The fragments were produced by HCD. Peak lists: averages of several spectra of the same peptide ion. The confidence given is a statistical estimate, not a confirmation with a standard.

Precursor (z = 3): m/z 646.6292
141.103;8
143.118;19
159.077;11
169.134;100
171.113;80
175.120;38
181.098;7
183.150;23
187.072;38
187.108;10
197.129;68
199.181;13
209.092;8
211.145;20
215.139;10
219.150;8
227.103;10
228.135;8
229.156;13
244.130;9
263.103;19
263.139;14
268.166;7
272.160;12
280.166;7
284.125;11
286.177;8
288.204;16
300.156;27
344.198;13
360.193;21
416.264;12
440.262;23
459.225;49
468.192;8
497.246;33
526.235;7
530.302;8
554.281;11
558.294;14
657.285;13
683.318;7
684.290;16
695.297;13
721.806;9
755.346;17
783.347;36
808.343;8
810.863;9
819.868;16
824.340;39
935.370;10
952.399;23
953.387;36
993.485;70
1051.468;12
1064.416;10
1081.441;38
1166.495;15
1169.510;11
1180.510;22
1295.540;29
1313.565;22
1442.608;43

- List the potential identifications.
  LGEPVFDVQEC(gsh)QIR
Probability correct: 0.99

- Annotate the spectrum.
  143.118 a2, 171.113 b2, 175.120 y1, 272.160 a3, 284.125 GEP internal, 288.204 y2, 300.156 b3, 344.198 PVF internal, 416.264 y3, 459.225 PVFD internal, 468.192 y5-H2O²⁺, 558.294 PVFDV internal, 721.806 y9²⁺, 810.863 y11-H2O²⁺, 819.868 y11²⁺, 824.340 y4, 935.370 y5-H2O, 953.387 y5, 1064.416 y6-NH3, 1081.441 y6, 1180.510 y7, 1295.540 y8, 1442.608 y9

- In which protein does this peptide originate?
  DNA-directed RNA polymerase subunit beta (rpoB, P0A8V2), residues 75 to 88.